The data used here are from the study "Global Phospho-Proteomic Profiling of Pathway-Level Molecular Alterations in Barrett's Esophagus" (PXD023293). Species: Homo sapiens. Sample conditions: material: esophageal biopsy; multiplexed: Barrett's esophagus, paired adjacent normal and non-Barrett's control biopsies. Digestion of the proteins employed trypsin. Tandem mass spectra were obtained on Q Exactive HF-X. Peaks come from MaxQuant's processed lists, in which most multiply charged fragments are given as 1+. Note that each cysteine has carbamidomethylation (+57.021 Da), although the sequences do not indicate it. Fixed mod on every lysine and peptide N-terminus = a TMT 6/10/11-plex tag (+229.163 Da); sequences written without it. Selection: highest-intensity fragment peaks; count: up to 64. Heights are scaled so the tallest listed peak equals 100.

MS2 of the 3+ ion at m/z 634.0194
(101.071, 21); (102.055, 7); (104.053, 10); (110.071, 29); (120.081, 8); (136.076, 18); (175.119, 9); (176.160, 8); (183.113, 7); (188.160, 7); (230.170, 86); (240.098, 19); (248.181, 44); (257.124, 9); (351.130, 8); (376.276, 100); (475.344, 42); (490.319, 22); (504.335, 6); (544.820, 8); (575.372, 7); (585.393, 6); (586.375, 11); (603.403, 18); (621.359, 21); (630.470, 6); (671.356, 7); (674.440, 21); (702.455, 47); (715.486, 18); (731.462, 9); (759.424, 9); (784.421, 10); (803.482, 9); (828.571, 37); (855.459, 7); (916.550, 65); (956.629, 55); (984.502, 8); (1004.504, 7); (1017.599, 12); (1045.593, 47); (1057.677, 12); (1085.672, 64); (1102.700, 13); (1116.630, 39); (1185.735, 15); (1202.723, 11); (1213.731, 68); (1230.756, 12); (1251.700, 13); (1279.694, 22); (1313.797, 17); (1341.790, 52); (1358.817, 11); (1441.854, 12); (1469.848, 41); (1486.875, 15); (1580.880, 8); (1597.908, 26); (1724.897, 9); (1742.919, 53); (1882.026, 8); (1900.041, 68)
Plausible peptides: {"KDVDEAYMNK": "very strong, 99%"}
Modifications: only the fixed ones
Theoretical neutral mass: 1899.0380 Da
Mass error: -0.9 ppm
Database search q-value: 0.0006
Taxon: Homo sapiens
Peak annotations: {"imm(E)": 102.055, "imm(M)": 104.053, "imm(Y)": 136.076, "whole tag": 230.170, "y1": 376.276, "y2": 490.319, "y3": 621.359, "b2": 702.455, "y4": 784.421, "y5": 855.459, "b4": 916.550, "y6": 984.502, "a5": 1017.599, "b5": 1045.593, "b6": 1116.630, "a7": 1251.700, "b7": 1279.694, "precursor": 1900.041}